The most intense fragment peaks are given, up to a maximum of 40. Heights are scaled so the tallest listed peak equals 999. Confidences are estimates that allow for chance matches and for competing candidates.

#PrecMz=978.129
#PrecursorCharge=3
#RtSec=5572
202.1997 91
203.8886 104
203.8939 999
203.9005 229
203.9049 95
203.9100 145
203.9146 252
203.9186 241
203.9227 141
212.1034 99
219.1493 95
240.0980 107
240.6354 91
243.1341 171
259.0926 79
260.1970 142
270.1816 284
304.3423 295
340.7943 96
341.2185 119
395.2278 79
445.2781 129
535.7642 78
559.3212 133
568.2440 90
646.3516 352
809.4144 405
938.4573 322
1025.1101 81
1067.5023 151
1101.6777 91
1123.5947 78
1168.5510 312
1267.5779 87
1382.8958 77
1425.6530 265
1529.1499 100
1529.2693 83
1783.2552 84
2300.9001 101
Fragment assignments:
260.20	y2+
445.28	y4+
559.32	y5+
646.35	y6+
809.41	y7+
938.46	y8+
1067.50	y9+
1168.55	y10+
1425.65	y12+
270.18	b3+
341.22	b4+
Suggested sequence: GVLAC[Carbamidomethyl]LDGYM[Oxidation]NIALEQTEEYSNGQLK 90%
Calculated monoisotopic mass: 2931.3630 Da | Bond coverage: 11 of 25 | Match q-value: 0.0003 | Stretches of unproven order: G1-L3, C5-L14, E15-Q16, G23-Q24, L25-K26

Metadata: The digestion used trypsin. The mass spectrometer used for acquisition was Q Exactive.